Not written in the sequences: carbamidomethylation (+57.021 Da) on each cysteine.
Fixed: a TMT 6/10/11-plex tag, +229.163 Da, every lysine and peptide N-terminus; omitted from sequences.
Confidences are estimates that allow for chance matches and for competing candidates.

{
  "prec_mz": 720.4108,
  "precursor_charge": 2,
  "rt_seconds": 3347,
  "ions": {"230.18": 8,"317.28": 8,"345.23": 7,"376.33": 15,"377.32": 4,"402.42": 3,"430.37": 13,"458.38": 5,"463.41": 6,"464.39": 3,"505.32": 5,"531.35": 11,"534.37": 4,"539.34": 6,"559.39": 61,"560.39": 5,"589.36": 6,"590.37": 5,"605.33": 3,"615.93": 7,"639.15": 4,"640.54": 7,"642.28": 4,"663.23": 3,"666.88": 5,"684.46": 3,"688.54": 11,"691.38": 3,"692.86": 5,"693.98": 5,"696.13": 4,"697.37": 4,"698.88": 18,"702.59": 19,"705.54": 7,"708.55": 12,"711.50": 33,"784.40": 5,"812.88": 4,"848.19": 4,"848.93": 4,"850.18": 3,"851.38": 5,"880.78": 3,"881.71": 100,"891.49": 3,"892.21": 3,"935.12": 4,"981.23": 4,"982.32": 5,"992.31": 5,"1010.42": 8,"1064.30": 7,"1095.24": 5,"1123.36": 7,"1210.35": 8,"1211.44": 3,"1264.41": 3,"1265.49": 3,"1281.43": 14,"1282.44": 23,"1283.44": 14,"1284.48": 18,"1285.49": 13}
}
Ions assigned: 376.33 y1 +K, 539.34 y2 +Y, 640.54 y3 +T, 784.40 y5 +GS, 881.71 y6 +P, 1010.42 y7 +E, 317.28 b1 +S, 430.37 b2 +L, 559.39 b3 +E, 402.42 a2, 531.35 a3, 711.50 precursor-18^2, 377.32 y1 isotope, 560.39 b3 isotope
Candidates, best first:
- SLEPGSTYK - very high
Mods: only the fixed ones
Calculated mass: 1438.8073 Da
Precursor error: -0.2 ppm
Explained intensity: 46%
Bonds covered: 7 of 8
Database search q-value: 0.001
Source protein: Cell adhesion molecule-related/down-regulated by oncogenes (CDON, Q4KMG0)
Location: 784-792
Species: Homo sapiens
Neutral mass: 1438.807 Da

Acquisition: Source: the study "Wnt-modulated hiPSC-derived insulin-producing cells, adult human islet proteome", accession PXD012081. The sample under study is from Homo sapiens. Sample details: run type: fraction series; material: hiPSC-derived pancreatic endocrine cells and adult pancreatic islets (mixed in TMT pool); extract: basic pH reversed-phase peptide fraction. The proteins underwent trypsin digestion. Instrument and fragmentation method: Orbitrap Fusion, CID. Fragment m/z values are accurate only to about 0.5.